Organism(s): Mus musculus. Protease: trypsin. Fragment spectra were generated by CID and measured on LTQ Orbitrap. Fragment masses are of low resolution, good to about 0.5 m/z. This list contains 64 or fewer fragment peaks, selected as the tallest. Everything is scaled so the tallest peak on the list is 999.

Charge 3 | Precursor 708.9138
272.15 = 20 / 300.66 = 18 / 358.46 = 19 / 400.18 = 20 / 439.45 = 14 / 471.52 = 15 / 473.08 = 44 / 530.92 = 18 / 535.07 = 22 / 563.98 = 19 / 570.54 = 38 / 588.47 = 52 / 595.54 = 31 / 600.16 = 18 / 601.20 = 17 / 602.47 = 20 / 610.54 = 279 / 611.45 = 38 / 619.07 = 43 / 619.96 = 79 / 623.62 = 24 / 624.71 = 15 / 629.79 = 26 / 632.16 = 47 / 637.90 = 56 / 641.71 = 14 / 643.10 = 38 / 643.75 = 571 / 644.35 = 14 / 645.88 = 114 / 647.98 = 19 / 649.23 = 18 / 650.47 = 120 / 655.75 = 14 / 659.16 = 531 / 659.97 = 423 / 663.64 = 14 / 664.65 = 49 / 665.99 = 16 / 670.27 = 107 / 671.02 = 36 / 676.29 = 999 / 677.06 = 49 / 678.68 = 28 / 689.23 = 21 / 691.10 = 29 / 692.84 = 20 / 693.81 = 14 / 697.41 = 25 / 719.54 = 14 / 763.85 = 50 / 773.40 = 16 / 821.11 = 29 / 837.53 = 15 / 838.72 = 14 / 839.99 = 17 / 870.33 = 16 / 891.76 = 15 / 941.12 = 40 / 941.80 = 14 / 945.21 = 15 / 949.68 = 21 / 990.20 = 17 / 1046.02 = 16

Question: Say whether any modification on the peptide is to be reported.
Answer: Yes, list phosphorylation on S4 and phosphorylation on S5.

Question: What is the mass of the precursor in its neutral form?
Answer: 2123.720 Da, found by subtracting 1.00728 from the m/z and multiplying the difference by 3.

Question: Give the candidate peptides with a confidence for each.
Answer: KQES[Phospho]S[Phospho]DDDDDDDEAPKR
Estimated confidence: 99%

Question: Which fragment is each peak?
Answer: [(588.47, "y10²⁺"), (645.88, "y11²⁺ +D"), (676.29, "precursor-H3PO4³⁺")]

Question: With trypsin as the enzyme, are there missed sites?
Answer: 2 missed: after K1 and K16.

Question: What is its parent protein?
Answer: Chromodomain-helicase-DNA-binding protein 2 (Chd2, E9PZM4), residues 204 to 220.

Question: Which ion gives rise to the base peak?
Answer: Ion: precursor-H3PO4³⁺. m/z: 676.29. Corresponds to the whole peptide after loss of phosphoric acid.

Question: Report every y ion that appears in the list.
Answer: y10 and y11.